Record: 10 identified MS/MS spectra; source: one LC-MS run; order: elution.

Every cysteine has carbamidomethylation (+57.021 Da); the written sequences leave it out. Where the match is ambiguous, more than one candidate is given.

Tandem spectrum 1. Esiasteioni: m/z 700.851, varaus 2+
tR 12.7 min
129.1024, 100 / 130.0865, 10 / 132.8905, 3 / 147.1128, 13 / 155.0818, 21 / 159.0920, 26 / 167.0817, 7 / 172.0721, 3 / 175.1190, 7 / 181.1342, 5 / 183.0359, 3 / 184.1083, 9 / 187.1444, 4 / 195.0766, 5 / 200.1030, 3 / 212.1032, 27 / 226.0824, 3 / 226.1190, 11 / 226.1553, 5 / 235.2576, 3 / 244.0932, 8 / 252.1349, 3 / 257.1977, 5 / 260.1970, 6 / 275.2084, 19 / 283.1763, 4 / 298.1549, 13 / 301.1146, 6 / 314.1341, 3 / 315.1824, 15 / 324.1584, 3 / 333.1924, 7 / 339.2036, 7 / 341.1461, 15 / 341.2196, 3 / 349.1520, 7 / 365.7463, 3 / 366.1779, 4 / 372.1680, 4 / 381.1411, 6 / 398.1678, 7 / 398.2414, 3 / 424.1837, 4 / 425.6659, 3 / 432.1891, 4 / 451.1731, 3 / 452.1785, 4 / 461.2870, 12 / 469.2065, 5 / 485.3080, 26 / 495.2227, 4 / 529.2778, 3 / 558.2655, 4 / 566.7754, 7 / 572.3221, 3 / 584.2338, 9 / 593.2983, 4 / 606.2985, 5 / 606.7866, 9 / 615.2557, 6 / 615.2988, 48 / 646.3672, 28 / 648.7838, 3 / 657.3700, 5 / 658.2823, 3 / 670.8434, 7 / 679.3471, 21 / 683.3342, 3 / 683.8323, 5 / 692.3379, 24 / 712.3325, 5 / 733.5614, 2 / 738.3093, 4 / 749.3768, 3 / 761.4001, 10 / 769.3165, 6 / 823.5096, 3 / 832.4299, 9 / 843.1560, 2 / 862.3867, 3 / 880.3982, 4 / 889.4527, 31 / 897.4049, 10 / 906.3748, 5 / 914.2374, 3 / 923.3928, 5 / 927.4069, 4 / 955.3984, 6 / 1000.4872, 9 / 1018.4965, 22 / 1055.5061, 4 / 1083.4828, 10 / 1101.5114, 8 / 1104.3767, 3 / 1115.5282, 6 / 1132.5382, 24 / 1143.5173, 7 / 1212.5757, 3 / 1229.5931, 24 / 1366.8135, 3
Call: (carb)-KPNEGADGQWKK
Reliability: firm, 99%
PTMs: carbamylation on the N-terminus
Elemental formula: C60H93N19O20
Organism: Homo sapiens
Annotation:
mz,ion
129.1024,y1-H2O
615.2988,y11++
889.4527,y8
646.3672,y5
212.1032,int. PN
159.0920,immonium W
692.3379,prec-NH3++
1132.5382,y10
1229.5931,y11
1018.4965,y9
275.2084,y2
341.1461,int. PNE
315.1824,int. WK
147.1128,y1
461.2870,y3
761.4001,y6
130.0865,y1-NH3
832.4299,y7
606.7866,y11-NH3++
1000.4872,y9-H2O
184.1083,int. PN-CO
584.2338,int. PNEGAD
244.0932,int. NE
566.7754,y10++
398.1678,b8-NH3++
301.1146,int. NEG
469.2065,int. PNEGA
923.3928,b9-NH3
257.1977,y2-H2O
606.2985,y11-H2O++
738.3093,b7-NH3
495.2227,b4-NH3
372.1680,int. GQW
366.1779,b3-NH3
1212.5757,y11-NH3
572.3221,y4-NH3
226.0824,int. NE-H2O
252.1349,b2-NH3

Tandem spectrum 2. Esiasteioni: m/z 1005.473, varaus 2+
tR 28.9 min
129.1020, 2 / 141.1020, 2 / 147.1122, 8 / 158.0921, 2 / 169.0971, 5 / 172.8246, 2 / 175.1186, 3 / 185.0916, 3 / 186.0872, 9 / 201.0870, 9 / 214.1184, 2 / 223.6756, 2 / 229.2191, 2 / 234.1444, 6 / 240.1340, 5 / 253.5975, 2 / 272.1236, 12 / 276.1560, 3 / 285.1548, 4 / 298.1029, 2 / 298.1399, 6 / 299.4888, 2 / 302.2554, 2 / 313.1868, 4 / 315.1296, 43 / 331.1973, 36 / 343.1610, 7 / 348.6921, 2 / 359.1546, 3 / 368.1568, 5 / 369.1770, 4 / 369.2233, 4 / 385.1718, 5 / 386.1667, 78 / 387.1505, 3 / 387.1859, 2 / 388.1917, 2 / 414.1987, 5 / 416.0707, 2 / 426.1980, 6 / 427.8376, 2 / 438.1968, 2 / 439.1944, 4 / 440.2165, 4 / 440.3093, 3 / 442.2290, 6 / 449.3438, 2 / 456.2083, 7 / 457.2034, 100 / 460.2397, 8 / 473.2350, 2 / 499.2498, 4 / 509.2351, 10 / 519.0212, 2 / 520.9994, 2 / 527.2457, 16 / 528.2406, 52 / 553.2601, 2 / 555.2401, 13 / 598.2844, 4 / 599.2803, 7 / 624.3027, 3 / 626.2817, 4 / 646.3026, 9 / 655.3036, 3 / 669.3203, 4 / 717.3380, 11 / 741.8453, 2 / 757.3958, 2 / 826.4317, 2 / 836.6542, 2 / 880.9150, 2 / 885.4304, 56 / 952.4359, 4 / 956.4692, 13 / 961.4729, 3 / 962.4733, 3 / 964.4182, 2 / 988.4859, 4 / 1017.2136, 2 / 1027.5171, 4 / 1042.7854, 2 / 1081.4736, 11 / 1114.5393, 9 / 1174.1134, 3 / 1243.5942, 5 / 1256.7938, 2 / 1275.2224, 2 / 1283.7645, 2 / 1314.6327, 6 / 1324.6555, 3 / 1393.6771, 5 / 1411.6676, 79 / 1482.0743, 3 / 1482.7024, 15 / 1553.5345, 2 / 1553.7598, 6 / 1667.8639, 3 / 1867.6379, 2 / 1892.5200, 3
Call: (carb)-AAEAAAAPAESAAPAAGEEPSK
Reliability: firm, 99%
PTMs: carbamylation on the N-terminus
Elemental formula: C83H132N24O34
Organism: Homo sapiens
Annotation:
mz,ion
457.2034,b5
1411.6676,y15
386.1667,b4
885.4304,y9
528.2406,b6
315.1296,b3
331.1973,y3
527.2457,int. PAESAA
1482.7024,y16
956.4692,y10
555.2401,int. PAAGEE
272.1236,int. AEA
717.3380,y7
1114.5393,y12
186.0872,b2
646.3026,y6
201.0870,int. AE
460.2397,y4
147.1122,y1
599.2803,b7
456.2083,int. PAESA
343.1610,int. AEAA
426.1980,int. PAAGE
1553.7598,y17
298.1399,int. PAE
442.2290,y4-H2O
234.1444,y2
240.1340,int. AAP
368.1568,b4-H2O
169.0971,int. AP
385.1718,int. PAES
369.1770,int. APAE
313.1868,y3-H2O
439.1944,b5-H2O
285.1548,int. AAAA
387.1505,int. AGEE
185.0916,int. PS
359.1546,int. AESA
158.0921,a2
214.1184,int. AAA
129.1020,y1-H2O
141.1020,int. AP-CO

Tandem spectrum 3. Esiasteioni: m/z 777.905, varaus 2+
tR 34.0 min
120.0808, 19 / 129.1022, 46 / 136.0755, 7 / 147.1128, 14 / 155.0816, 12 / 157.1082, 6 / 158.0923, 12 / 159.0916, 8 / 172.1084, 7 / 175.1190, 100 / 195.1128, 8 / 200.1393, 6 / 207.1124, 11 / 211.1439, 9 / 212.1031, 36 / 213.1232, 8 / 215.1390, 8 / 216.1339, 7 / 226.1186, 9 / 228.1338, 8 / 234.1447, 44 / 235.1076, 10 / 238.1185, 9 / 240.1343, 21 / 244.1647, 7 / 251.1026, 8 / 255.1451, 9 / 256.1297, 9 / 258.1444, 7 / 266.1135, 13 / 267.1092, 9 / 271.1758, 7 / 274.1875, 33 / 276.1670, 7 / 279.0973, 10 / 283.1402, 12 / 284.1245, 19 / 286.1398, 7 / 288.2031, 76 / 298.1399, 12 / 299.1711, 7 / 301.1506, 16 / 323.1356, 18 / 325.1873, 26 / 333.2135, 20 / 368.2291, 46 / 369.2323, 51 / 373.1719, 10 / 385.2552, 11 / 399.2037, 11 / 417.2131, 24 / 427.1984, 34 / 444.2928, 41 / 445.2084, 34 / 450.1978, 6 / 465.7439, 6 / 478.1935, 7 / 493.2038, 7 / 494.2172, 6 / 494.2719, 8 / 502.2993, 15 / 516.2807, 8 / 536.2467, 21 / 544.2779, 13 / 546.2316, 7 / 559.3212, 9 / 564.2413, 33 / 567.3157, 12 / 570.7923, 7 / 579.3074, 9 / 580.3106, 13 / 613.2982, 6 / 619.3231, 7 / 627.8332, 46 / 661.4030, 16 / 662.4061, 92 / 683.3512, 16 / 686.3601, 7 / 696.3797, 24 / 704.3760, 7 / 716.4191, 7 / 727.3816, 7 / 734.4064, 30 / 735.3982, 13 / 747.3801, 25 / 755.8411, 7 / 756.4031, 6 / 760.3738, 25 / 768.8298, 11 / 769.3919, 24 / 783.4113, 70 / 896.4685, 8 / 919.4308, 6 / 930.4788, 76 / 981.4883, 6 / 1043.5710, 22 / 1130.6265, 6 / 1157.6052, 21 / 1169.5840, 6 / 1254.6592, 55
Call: (carb)-KEPNLFSHDAVVR
Reliability: firm, 99%
PTMs: carbamylation on the N-terminus
Elemental formula: C68H107N21O21
Organism: Homo sapiens
Annotation:
mz,ion
175.1190,y1
930.4788,y8
783.4113,y7
1254.6592,y11
627.8332,y11++
444.2928,y4
274.1875,y2
325.1873,int. PNL
769.3919,prec-NH3++
696.3797,y6
1043.5710,y9
1157.6052,y10
284.1245,b2-NH3
120.0808,immonium F
683.3512,y12-H2O++
301.1506,b2
283.1402,b2-H2O
158.0923,y1-NH3
559.3212,y5
579.3074,y10++
286.1398,int. DAV
619.3231,y11-NH3++
570.7923,y10-NH3++
172.1084,b1
465.7439,y8++
157.1082,y1-H2O

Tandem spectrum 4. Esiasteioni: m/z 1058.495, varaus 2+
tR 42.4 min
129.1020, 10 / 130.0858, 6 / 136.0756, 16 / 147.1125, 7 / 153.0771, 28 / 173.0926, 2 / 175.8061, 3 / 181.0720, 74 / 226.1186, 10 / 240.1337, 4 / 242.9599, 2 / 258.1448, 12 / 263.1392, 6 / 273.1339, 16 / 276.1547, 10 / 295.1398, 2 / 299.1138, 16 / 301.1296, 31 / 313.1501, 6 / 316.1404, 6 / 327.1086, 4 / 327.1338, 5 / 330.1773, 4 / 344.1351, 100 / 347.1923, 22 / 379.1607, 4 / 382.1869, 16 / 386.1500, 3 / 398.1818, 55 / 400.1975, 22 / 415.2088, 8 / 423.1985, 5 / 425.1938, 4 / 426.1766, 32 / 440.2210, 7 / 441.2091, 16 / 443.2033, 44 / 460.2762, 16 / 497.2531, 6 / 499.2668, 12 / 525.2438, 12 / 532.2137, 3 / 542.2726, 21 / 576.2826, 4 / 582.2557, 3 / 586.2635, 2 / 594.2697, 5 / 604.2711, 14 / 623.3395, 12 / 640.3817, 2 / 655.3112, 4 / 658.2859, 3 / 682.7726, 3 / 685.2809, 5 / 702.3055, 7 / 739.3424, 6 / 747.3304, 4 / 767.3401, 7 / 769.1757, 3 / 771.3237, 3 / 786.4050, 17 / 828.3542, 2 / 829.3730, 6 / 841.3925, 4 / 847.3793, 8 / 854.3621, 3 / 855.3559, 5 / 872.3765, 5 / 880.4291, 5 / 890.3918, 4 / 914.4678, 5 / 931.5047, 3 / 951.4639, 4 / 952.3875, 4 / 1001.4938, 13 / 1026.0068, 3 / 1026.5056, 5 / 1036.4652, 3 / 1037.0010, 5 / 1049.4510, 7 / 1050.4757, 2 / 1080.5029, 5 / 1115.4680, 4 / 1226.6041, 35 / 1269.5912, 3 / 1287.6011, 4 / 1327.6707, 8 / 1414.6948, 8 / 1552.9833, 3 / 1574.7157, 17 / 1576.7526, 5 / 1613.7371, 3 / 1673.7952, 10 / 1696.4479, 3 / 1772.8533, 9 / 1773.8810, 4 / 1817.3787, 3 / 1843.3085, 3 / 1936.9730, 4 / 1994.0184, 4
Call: (carb)-HYVVCSTPQSQYYLAEK
Reliability: firm, 99%
PTMs: carbamylation on the N-terminus
Elemental formula: C94H138N24O30S
Organism: Homo sapiens
Annotation:
mz,ion
344.1351,b2
181.0720,b1
443.2033,b3
1226.6041,y10
153.0771,a1
347.1923,y3
542.2726,b4
1574.7157,y13
786.4050,y6
136.0756,immonium Y
441.2091,int. PQSQ
460.2762,y4
604.2711,int. PQSQY
1001.4938,y8
623.3395,y5
258.1448,y2-H2O
1673.7952,y14
129.1020,y1-H2O
226.1186,int. PQ
276.1547,y2
1772.8533,y15
1414.6948,y12
415.2088,a3
440.2210,int. YYL
702.3055,b5
767.3401,int. PQSQYY
147.1125,y1
263.1392,int. YV
313.1501,int. PQS
316.1404,a2
130.0858,y1-NH3
327.1338,int. YY
914.4678,y7
872.3765,b7-H2O
379.1607,int. SQY
747.3304,b12++
425.1938,b3-H2O
771.3237,b6-H2O
295.1398,int. PQS-H2O

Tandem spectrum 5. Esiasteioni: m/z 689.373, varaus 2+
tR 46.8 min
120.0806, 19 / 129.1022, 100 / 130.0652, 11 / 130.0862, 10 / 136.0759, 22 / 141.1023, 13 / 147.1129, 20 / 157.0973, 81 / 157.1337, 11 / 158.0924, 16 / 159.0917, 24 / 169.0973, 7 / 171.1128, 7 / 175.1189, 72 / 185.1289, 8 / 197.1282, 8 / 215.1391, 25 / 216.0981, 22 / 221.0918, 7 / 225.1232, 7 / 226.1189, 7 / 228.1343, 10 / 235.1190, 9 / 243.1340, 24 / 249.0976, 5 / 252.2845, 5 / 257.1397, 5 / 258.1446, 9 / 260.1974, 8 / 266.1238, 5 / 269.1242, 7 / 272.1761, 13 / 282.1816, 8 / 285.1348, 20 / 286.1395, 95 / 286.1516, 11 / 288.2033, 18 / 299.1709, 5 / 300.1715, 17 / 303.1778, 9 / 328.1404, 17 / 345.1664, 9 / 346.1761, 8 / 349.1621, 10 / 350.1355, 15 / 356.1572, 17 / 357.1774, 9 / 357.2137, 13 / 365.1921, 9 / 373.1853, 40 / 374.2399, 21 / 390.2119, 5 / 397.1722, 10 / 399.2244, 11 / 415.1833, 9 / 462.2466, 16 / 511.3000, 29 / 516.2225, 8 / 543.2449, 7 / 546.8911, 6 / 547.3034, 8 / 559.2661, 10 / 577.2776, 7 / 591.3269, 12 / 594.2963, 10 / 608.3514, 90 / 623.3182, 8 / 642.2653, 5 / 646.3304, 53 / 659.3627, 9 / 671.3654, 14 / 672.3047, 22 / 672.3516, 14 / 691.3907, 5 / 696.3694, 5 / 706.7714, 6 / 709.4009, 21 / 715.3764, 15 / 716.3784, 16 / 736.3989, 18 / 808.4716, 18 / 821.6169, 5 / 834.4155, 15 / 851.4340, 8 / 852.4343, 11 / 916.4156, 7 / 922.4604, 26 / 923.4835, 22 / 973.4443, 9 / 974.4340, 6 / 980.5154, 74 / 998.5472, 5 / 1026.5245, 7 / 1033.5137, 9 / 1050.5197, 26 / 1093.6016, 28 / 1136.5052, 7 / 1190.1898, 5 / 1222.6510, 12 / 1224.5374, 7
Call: (ac)-IELGDVTPHNIK
Reliability: firm, 99%
PTMs: acetylation on the N-terminus
Elemental formula: C61H100N16O20
Organism: Homo sapiens
Annotation:
mz,ion
129.1022,y1-H2O
286.1395,int. LGD
608.3514,y5
980.5154,y9
511.3000,y4
1093.6016,y10
374.2399,y3
709.4009,y6
147.1129,y1
808.4716,y7
462.2466,y8++
357.2137,y3-NH3
1222.6510,y11
591.3269,y5-NH3
349.1621,int. PHN
130.0862,y1-NH3
415.1833,int. ELGD
365.1921,int. HNI
547.3034,y10++
260.1974,y2
691.3907,y6-H2O

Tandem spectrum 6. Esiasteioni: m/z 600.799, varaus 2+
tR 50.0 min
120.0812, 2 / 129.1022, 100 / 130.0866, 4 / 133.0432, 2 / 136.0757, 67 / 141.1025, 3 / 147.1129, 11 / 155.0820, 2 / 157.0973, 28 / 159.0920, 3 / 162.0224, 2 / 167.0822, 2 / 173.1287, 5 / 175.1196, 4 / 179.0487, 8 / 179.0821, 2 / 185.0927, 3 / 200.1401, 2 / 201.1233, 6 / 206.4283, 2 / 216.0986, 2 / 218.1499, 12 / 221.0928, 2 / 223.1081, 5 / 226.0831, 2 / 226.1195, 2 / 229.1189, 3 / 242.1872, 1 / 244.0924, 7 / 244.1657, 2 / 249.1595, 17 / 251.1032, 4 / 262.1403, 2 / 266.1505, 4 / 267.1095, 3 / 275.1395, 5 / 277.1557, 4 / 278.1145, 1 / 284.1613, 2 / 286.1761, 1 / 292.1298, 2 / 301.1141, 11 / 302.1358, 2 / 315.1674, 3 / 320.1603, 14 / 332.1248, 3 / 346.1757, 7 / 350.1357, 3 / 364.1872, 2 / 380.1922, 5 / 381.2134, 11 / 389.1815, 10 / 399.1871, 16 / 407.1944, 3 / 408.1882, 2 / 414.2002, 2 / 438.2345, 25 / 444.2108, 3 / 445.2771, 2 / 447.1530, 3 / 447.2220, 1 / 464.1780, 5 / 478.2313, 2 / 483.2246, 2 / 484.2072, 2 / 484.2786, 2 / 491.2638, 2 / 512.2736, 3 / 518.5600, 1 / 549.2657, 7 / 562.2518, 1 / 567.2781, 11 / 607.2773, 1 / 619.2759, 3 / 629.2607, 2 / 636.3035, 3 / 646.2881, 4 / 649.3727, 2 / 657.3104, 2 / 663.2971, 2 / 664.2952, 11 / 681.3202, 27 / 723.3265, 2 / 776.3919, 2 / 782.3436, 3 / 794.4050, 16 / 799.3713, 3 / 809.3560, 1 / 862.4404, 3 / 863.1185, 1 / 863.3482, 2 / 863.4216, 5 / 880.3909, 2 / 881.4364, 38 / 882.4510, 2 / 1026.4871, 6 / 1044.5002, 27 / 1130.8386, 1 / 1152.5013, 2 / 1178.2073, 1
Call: (carb)-IYSLNEGYAK
Reliability: firm, 99%
PTMs: carbamylation on the N-terminus
Elemental formula: C54H81N13O18
Organism: Homo sapiens
Annotation:
mz,ion
129.1022,a1
136.0757,immonium Y
881.4364,y8
157.0973,b1
1044.5002,y9
681.3202,y6
438.2345,y4
794.4050,y7
320.1603,b2
218.1499,y2
567.2781,y5
301.1141,int. NEG
147.1129,y1
381.2134,y3
664.2952,y6-NH3
389.1815,b3-H2O
549.2657,y5-H2O
244.0924,int. NE
201.1233,y2-NH3
1026.4871,y9-H2O
275.1395,y5-H2O++
863.4216,y8-H2O
223.1081,int. YS-CO
464.1780,int. NEGY
130.0866,y1-NH3
251.1032,int. YS
315.1674,int. SLN
332.1248,int. EGY-H2O
407.1944,b3
444.2108,int. SLNE
350.1357,int. EGY
200.1401,y2-H2O
226.0831,int. NE-H2O
364.1872,y3-NH3
216.0986,int. NE-CO
221.0928,int. GY
292.1298,int. GYA
414.2002,int. LNEG
478.2313,int. YSLN
776.3919,y7-H2O

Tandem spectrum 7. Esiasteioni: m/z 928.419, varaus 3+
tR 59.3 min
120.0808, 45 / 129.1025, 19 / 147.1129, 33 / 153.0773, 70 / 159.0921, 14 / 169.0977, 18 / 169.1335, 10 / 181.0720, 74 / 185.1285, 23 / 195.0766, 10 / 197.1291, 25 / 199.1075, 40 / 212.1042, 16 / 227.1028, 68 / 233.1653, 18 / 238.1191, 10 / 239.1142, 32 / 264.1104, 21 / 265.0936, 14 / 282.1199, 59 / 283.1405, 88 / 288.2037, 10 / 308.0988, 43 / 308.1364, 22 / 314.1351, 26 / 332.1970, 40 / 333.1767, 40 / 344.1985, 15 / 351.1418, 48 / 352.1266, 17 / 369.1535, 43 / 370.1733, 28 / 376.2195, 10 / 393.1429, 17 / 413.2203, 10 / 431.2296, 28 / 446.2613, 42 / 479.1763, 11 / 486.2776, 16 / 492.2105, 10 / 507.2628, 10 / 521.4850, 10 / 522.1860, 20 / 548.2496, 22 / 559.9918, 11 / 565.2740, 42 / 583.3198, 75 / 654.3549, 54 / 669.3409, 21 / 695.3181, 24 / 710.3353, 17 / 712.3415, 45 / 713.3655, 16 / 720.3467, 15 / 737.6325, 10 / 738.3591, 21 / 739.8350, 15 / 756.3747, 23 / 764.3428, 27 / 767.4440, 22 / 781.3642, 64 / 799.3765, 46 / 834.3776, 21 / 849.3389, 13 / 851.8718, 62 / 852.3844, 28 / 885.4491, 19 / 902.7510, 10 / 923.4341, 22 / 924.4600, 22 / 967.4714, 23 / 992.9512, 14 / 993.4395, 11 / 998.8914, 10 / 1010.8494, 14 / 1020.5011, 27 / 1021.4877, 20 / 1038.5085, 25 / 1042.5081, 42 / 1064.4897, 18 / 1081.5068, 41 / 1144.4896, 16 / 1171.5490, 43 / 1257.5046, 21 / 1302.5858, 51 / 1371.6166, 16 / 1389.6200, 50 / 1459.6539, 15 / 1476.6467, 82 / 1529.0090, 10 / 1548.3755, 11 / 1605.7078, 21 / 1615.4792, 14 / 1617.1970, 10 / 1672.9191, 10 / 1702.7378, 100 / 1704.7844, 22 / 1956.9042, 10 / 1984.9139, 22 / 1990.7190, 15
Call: (carb)-HTSPVFSPANPESSMEDCLAHLGEK
Reliability: firm, 99%
PTMs: carbamylation on the N-terminus
Elemental formula: C117H179N33O42S2
Organism: Homo sapiens
Annotation:
mz,ion
1702.7378,y15
283.1405,b5++
1476.6467,y13
583.3198,y5
181.0720,b1
153.0773,a1
227.1028,int. PE
781.3642,b7-H2O
851.8718,y15++
282.1199,b2
654.3549,y6
1302.5858,y11
1389.6200,y12
351.1418,b3-H2O
799.3765,b7
120.0808,immonium F
712.3415,b6
1171.5490,y10
369.1535,b3
1042.5081,y9
565.2740,b5
446.2613,y4
1081.5068,b10
199.1075,int. PE-CO
333.1767,y3
147.1129,y1
431.2296,int. SPVF
370.1733,int. SPAN
314.1351,int. PES
197.1291,int. PV
695.3181,y12++
967.4714,b9
185.1285,int. LA
767.4440,y7
1605.7078,y14
264.1104,b2-H2O
129.1025,y1-H2O
169.0977,int. PA
1064.4897,b10-NH3
1371.6166,y12-H2O
212.1042,int. NP
344.1985,int. PVF
992.9512,y18++
169.1335,int. PV-CO

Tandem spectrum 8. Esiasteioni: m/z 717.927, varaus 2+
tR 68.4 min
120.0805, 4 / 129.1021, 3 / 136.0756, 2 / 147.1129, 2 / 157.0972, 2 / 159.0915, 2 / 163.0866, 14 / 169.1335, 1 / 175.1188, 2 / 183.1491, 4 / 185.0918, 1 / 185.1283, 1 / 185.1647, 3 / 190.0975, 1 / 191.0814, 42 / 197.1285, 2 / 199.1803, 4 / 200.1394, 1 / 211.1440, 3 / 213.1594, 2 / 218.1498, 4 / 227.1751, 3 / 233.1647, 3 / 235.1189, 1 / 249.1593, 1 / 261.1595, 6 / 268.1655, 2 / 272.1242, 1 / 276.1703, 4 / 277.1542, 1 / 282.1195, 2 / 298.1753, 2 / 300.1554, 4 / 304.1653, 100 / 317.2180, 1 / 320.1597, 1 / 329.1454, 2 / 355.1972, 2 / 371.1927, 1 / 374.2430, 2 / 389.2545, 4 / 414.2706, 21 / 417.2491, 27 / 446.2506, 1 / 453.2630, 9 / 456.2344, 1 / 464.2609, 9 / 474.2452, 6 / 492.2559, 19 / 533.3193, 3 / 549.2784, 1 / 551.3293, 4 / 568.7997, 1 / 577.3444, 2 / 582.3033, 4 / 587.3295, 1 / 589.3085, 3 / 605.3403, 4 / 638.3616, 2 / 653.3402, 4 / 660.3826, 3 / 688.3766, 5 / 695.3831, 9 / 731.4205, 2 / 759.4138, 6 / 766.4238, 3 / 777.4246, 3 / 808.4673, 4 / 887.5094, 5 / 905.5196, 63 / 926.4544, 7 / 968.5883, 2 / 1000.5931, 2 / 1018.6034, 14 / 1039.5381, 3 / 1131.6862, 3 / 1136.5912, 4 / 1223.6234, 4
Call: (carb)-FLIIPLGSHPVAK
Reliability: firm, 99%
PTMs: carbamylation on the N-terminus
Elemental formula: C69H111N17O16
Organism: Homo sapiens
Annotation:
mz,ion
304.1653,b2
905.5196,y9
191.0814,b1
417.2491,b3
414.2706,y4
492.2559,int. PLGSH
163.0866,a1
1018.6034,y10
695.3831,y7
453.2630,y9++
887.5094,y9-H2O
276.1703,a2
808.4673,y8
120.0805,immonium F
218.1498,y2
551.3293,y5
183.1491,int. IP-CO
199.1803,int. LI-CO
389.2545,a3
1131.6862,y11
589.3085,int. PLGSHP
211.1440,int. IP
227.1751,int. LI
129.1021,y1-H2O
268.1655,int. PLG
355.1972,int. PLGS
638.3616,y6
1000.5931,y10-H2O
282.1195,int. GSH
147.1129,y1
197.1285,int. PV
235.1189,int. HP
169.1335,int. PV-CO
200.1394,y2-H2O
317.2180,y3

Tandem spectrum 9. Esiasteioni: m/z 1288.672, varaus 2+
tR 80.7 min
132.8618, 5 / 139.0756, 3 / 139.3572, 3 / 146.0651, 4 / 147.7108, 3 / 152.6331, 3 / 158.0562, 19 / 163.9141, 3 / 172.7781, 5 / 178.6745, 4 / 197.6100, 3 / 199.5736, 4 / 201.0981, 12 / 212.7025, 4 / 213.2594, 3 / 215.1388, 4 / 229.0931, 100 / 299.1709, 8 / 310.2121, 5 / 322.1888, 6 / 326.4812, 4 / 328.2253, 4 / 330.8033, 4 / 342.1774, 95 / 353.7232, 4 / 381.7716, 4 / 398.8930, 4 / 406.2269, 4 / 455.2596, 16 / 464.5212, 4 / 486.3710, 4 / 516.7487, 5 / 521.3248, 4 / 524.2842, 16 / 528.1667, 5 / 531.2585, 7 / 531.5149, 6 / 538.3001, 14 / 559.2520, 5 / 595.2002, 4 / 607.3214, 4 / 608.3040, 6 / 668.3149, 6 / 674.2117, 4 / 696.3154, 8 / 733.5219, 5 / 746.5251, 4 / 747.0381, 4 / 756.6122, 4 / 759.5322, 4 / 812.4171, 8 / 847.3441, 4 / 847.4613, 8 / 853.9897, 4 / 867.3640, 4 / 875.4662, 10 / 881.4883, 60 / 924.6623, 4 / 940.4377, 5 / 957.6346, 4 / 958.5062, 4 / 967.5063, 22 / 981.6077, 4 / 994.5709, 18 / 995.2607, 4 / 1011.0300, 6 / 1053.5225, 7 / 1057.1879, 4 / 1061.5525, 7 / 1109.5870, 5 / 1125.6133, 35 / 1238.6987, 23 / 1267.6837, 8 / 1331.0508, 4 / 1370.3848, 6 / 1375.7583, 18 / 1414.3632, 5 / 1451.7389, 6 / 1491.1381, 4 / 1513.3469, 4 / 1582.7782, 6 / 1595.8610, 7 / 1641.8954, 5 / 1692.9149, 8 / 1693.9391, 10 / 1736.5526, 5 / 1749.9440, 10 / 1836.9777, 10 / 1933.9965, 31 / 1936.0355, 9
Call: (carb)-GGALLTSPSGPGYHIMLPFITTFR
Reliability: firm, 99%
PTMs: carbamylation on the N-terminus
Elemental formula: C119H182N30O32S
Organism: Homo sapiens
Annotation:
mz,ion
229.0931,b3
342.1774,b4
881.4883,y7
1125.6133,y9
1933.9965,y17
1238.6987,y10
967.5063,y17++
158.0562,b2
994.5709,y8
1375.7583,y11
524.2842,y4
455.2596,b5
538.3001,b6-H2O
201.0981,a3
1836.9777,y16
1749.9440,y15
875.4662,y15++
1692.9149,y14
1061.5525,y19++
1595.8610,y13
1011.0300,y18++
322.1888,y2
1451.7389,b15
1582.7782,b16
559.2520,int. PSGPGY
310.2121,int. LLT-H2O
1109.5870,y20-NH3++
958.5062,y17-H2O++
215.1388,int. LT
328.2253,int. LLT

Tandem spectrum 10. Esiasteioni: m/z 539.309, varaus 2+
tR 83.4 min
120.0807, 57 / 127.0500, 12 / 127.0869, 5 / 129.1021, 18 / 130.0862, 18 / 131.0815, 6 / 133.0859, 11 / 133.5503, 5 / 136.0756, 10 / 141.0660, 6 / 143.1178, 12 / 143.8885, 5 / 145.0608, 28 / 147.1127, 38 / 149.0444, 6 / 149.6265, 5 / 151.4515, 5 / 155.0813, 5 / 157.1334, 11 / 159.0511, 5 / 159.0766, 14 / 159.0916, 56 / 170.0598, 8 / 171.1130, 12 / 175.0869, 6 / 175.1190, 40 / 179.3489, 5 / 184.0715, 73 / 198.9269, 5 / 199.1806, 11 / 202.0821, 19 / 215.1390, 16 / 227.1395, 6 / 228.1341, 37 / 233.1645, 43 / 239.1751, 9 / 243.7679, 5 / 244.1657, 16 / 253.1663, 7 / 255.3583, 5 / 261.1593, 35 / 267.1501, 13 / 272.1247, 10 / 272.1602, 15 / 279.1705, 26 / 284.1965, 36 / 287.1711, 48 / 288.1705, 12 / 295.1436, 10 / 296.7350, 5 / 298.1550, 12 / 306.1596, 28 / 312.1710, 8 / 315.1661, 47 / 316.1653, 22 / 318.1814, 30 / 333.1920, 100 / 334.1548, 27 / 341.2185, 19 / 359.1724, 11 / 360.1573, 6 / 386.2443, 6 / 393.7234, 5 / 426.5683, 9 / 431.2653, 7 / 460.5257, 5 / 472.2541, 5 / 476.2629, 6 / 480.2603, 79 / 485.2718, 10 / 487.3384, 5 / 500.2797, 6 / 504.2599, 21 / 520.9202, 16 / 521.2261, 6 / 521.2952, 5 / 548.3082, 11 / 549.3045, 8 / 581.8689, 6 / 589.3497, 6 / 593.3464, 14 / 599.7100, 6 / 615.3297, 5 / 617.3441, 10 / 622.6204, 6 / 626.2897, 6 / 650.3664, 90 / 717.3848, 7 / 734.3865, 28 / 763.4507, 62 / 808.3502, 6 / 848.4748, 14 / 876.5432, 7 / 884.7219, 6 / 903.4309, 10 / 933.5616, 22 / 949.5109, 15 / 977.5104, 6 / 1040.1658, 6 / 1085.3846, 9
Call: (carb)-TGLLGIFWK
Reliability: firm, 99%
PTMs: carbamylation on the N-terminus
Elemental formula: C53H80N12O12
Organism: Homo sapiens
Annotation:
mz,ion
333.1920,y2
650.3664,y5
480.2603,y3
184.0715,b2-H2O
763.4507,y6
120.0807,immonium F
159.0916,immonium W
287.1711,a3
315.1661,b3
233.1645,int. IF-CO
147.1127,y1
284.1965,int. GLL
261.1593,int. IF
318.1814,int. GIF
145.0608,b1
306.1596,int. FW-CO
334.1548,int. FW
316.1653,y2-NH3
933.5616,y8
504.2599,int. GIFW
202.0821,b2
341.2185,int. GLLG
129.1021,y1-H2O
130.0862,y1-NH3
593.3464,y4
143.1178,int. GL-CO
171.1130,int. GL
485.2718,b5
431.2653,int. LGIF

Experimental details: The sample was taken from Homo sapiens. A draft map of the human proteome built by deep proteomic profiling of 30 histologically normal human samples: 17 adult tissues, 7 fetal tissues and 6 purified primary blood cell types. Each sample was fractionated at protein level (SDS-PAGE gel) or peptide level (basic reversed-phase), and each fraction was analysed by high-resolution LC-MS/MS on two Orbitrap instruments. Experimental condition: clinical group: histologically normal; time: adult; material: monocytes; extract: basic reversed-phase peptide fractionation; method: basic reversed-phase fractionation, LTQ Orbitrap Elite; fraction: 07. Cleavage enzyme: trypsin. Fragmentation was done with HCD.